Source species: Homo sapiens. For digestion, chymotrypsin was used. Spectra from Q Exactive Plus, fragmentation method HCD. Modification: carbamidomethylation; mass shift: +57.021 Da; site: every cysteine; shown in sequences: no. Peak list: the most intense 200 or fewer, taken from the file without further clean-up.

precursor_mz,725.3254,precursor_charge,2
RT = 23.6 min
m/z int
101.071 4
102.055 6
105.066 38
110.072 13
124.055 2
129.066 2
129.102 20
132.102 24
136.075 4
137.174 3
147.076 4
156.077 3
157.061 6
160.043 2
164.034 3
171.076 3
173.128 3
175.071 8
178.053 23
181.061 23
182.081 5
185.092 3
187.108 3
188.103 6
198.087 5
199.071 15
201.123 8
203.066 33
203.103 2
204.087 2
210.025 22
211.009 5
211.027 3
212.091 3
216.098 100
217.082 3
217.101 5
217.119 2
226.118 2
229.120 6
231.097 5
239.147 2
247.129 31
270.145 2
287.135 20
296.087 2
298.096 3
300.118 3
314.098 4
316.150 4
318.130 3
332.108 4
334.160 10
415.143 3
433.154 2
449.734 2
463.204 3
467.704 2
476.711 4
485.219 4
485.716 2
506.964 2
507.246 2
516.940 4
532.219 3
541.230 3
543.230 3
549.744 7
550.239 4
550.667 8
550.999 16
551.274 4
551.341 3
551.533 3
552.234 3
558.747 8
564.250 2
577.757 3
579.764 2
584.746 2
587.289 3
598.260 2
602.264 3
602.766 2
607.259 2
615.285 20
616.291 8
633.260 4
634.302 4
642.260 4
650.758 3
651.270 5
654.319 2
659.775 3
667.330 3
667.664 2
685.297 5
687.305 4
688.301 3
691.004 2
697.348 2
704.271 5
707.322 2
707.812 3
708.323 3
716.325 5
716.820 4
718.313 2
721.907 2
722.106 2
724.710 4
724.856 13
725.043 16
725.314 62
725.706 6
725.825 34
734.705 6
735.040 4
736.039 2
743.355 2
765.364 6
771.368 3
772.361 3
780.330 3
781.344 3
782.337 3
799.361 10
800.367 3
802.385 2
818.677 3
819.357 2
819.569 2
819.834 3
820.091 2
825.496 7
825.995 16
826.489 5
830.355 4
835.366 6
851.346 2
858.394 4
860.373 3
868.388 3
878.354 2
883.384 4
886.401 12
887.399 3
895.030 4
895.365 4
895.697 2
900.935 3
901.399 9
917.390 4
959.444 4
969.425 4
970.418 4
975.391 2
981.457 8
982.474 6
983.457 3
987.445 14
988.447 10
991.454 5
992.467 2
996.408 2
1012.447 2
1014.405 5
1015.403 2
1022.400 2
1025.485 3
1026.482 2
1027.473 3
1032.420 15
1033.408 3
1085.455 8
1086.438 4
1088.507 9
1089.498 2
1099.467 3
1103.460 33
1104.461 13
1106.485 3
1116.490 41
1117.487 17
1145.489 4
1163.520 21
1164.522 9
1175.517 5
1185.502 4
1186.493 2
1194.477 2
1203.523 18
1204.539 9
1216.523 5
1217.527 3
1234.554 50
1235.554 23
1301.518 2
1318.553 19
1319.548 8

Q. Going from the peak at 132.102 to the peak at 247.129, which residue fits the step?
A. Gap 115.027: aspartate (D), residue mass 115.027.

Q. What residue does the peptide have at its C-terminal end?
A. L/I (leucine or isoleucine).

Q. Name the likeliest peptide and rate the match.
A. SQAGDRPSSTESDL
Match confidence: 0.99
Could also be: none found

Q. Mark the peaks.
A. 101.071: Q immonium; 102.055: E immonium; 129.066: internal AG; 132.102: y1+; 147.076: internal SS-CO; 157.061: internal SS-H2O; 175.071: internal SS; 185.092: internal PS; 188.103: a2+; 198.087: b2-H2O+; 199.071: b2-NH3+; 203.066: internal SD; 203.103: internal TE-CO; 216.098: b2+; 217.082: internal ES; 217.101: b2+ isotope; 229.120: y2-H2O+; 231.097: internal TE; 247.129: y2+; 287.135: b3+; 300.118: internal STE-H2O; 314.098: internal ESD-H2O; 316.150: y3-H2O+; 318.130: internal STE; 332.108: internal ESD; 334.160: y3+; 433.154: internal TESD; 463.204: y4+; 485.219: b10-H2O++; 549.744: b11-H2O++; 550.239: b11-NH3++; 558.747: b11++; 564.250: y5+; 587.289: a6+; 598.260: b6-NH3+; 602.264: b12++; 602.766: b12++ isotope; 615.285: b6+; 616.291: b6+ isotope; 651.270: b13-NH3++; 659.775: b13++; 716.325: precursor-H2O++; 716.820: precursor-H2O++ isotope; 771.368: a8+; 782.337: b8-NH3+; 799.361: b8+; 800.367: b8+ isotope; 835.366: y8+; 868.388: b9-H2O+; 886.401: b9+; 887.399: b9+ isotope; 970.418: b10-NH3+; 987.445: b10+; 988.447: b10+ isotope; 1099.467: b11-NH3+; 1106.485: y10+; 1116.490: b11+; 1117.487: b11+ isotope; 1163.520: y11+; 1164.522: y11+ isotope; 1185.502: b12-H2O+; 1203.523: b12+; 1234.554: y12+; 1235.554: y12+ isotope; 1301.518: b13-NH3+; 1318.553: b13+; 1319.548: b13+ isotope

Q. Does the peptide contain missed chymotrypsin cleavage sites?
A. Missed sites: 0.

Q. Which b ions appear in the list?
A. b2, b3, b6, b8, b9, b10, b11, b12 and b13.

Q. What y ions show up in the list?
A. y1, y2, y3, y4, y5, y8, y10, y11 and y12.